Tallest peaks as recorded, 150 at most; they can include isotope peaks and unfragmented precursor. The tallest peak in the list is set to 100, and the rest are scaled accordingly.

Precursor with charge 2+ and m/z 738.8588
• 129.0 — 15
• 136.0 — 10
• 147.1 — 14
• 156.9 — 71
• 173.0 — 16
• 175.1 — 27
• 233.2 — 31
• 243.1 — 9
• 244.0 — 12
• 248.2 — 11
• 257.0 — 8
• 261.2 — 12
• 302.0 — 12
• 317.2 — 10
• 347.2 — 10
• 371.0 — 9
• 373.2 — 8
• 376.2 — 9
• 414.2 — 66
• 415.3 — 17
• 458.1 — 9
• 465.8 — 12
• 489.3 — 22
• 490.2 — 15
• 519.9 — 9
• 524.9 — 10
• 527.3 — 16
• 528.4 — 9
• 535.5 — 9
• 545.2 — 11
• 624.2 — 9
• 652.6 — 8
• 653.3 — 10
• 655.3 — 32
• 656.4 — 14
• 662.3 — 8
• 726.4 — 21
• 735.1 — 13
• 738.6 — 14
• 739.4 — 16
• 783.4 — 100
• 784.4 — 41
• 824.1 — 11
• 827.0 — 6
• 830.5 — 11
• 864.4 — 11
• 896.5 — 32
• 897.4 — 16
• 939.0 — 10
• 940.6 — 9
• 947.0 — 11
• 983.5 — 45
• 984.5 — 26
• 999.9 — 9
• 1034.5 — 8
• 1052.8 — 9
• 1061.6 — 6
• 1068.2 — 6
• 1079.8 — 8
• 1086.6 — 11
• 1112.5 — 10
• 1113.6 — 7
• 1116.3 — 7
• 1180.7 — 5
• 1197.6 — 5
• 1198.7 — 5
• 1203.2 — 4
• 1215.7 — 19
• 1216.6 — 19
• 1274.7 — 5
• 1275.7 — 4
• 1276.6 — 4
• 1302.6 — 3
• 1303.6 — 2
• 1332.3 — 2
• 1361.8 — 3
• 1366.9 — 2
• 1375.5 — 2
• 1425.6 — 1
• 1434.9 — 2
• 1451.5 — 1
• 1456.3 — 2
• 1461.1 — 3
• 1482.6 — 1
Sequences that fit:
1) SSSCESLGAQLPAAR, firm, 98%
Theoretical neutral mass: 1475.7038 Da
Precursor mass error: -0.5 ppm
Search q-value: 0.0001
Protein match: Phosphatidylinositol-3,5-bisphosphate 3-phosphatase MTMR2 (Mtmr2, Q9Z2D1)
Order not shown by the fragments: A13-R15
What each peak is: {"147.1": "a2", "175.1": "y1 or b2", "244.0": "b3-H2O", "317.2": "y3", "347.2": "b4-H2O", "414.2": "y4", "415.3": "y4 isotope", "527.3": "y5", "655.3": "y6", "656.4": "y6 isotope", "726.4": "y7", "783.4": "y8", "784.4": "y8 isotope", "896.5": "y9", "897.4": "y9 isotope", "983.5": "y10", "984.5": "y10 isotope", "1112.5": "y11", "1113.6": "y11 isotope", "1197.6": "y12-H2O", "1198.7": "y12-NH3", "1215.7": "y12"}

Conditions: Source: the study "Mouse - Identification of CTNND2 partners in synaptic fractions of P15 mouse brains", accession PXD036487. Taxon: Mus musculus. Experimental condition: strain: Swiss; material: brain synaptic membrane fraction; time: postnatal day 15. The protein sample was treated with trypsin for digestion. Run on Orbitrap Fusion, fragmented with HCD. MS2 resolution: low (0.5 m/z tolerance).